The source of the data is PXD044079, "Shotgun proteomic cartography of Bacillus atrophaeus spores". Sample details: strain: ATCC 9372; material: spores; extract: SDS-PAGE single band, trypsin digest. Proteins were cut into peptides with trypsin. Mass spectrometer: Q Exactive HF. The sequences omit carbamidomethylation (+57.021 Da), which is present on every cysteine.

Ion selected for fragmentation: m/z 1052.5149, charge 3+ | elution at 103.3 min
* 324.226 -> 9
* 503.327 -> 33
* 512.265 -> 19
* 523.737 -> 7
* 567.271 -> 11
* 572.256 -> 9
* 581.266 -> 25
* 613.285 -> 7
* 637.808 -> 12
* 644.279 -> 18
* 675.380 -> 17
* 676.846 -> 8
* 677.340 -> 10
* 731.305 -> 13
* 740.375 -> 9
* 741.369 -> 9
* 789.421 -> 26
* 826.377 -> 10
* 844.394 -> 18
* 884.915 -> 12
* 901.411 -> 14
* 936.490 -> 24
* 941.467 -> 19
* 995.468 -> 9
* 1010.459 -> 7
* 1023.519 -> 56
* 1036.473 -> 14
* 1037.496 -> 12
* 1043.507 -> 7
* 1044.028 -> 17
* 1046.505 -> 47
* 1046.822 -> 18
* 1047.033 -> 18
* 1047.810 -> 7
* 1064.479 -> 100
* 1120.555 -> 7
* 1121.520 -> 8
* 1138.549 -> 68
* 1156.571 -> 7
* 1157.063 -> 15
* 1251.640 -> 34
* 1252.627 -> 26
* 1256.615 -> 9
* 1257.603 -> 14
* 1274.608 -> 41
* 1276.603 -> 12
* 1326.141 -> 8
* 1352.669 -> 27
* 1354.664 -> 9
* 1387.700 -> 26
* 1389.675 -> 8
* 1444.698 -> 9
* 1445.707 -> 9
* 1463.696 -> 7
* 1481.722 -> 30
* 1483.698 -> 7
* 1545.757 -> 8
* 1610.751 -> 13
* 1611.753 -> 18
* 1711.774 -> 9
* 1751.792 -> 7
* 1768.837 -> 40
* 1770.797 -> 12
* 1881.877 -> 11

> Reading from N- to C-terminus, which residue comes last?
The residue is lysine (K).

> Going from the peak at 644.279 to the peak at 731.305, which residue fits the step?
The distance between the peaks is 87.026, which fits the residue mass of serine (S), 87.032.

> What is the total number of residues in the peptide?
29 amino acid residues.

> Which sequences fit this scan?
ATYGNHSLGYPILGTEETLDSFNGDSLRK (confidence 99%)

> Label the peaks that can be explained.
m/z 324.226: PIL internal
m/z 503.327: y4
m/z 512.265: y9++
m/z 523.737: b10-H2O++
m/z 572.256: b11-H2O++
m/z 581.266: b11++
m/z 637.808: b12++
m/z 644.279: b6
m/z 675.380: y6
m/z 676.846: y12++
m/z 731.305: b7
m/z 741.369: y13++
m/z 789.421: y7
m/z 826.377: b8-H2O
m/z 844.394: b8
m/z 884.915: y16++
m/z 901.411: b9
m/z 936.490: y8
m/z 941.467: y17++
m/z 1023.519: y9
m/z 1046.505: precursor-H2O+++
m/z 1046.822: precursor-NH3+++
m/z 1064.479: b10
m/z 1120.555: y10-H2O
m/z 1121.520: y10-NH3
m/z 1138.549: y10
m/z 1156.571: y21++
m/z 1157.063: y21++ 13C
m/z 1251.640: y11
m/z 1256.615: y23++
m/z 1257.603: b12-NH3
m/z 1274.608: b12
m/z 1352.669: y12
m/z 1387.700: b13
m/z 1444.698: b14
m/z 1445.707: b14 13C
m/z 1463.696: y13-H2O
m/z 1481.722: y13
m/z 1483.698: y27-NH3++
m/z 1545.757: b15
m/z 1610.751: y14
m/z 1611.753: y14 13C
m/z 1751.792: y16-NH3
m/z 1768.837: y16

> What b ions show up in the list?
b6, b7, b8, b9, b10, b11, b12, b13, b14 and b15.

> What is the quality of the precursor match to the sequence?
Theoretical m/z = 1052.5142, thus error = +0.7 ppm.

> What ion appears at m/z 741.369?
It is y13++ at m/z 741.369: the last 13 residues (ETLDSFNGDSLRK), charge 2+.